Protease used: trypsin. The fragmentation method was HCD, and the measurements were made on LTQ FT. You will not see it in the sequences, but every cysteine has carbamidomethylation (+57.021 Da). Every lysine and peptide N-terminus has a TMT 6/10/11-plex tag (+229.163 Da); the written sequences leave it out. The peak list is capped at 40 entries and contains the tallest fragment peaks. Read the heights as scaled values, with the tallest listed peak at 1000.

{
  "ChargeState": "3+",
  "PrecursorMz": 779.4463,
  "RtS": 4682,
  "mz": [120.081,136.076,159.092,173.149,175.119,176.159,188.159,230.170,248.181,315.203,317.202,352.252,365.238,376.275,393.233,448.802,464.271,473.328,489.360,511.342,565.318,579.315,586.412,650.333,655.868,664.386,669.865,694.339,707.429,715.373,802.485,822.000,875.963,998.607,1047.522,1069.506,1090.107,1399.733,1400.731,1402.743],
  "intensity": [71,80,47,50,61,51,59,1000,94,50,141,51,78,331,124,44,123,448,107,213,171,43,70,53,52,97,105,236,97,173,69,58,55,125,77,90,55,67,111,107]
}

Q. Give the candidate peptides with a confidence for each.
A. {"YWDWTKPVSELPK": 0.99}

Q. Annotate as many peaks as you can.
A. 230.170 [cleaved tag], 473.328 [y2], 376.275 [y1], 694.339 [b3], 998.607 [y7], 393.233 [b1], 669.865 [b6^2+], 136.076 [Imm-Y], 365.238 [a1], 586.412 [y3], 802.485 [y5], 822.000 [y10^2+], 875.963 [b10^2+], 159.092 [Imm-W], 579.315 [b2]